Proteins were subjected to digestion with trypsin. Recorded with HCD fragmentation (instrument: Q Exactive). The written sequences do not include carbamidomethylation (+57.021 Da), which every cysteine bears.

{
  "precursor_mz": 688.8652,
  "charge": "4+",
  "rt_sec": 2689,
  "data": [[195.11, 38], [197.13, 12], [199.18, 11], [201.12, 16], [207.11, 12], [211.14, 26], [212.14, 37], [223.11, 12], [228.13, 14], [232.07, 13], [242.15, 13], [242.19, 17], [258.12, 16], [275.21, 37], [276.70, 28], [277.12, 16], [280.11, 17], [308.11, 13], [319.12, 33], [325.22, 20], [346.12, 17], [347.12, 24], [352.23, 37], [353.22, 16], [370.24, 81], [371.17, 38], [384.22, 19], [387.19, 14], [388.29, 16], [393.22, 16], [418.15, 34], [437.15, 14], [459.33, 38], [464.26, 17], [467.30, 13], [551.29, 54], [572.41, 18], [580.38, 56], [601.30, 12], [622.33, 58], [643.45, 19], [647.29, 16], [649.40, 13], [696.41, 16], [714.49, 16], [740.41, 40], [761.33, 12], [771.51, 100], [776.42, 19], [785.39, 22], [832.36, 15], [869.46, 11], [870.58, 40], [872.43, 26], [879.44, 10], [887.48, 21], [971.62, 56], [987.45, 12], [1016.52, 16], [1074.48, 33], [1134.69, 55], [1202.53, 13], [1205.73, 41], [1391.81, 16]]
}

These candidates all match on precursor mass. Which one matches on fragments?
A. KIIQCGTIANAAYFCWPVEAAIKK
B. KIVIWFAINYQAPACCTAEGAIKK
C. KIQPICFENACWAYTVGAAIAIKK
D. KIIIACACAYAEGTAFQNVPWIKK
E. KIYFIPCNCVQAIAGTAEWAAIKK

C. How many b and y ions does each candidate match? 5 for A, 6 for B, 22 for C, 4 for D and 5 for E.

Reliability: near certain, 99%
Interpreted peaks:
201.12	internal TV
211.14	internal PI
228.13	internal VGA
232.07	internal AC
242.15	internal IQ
242.19	b2
258.12	internal WA
275.21	y2
277.12	internal FE
280.11	internal CF-CO
308.11	internal CF
319.12	internal CW-CO
346.12	internal NAC
347.12	internal CW
352.23	b3-H2O
353.22	b3-NH3
370.24	b3
371.17	internal PIC
388.29	y3
418.15	internal ACW
437.15	internal CFE
459.33	y4
467.30	b4
572.41	y5
580.38	b5
601.30	b10++
643.45	y6
647.29	internal PICFE
696.41	y13++
714.49	y7
740.41	b6
761.33	internal PICFEN
771.51	y8
776.42	y14++
870.58	y9
887.48	b7
971.62	y10
1016.52	b8
1134.69	y11
1205.73	y12
1391.81	y13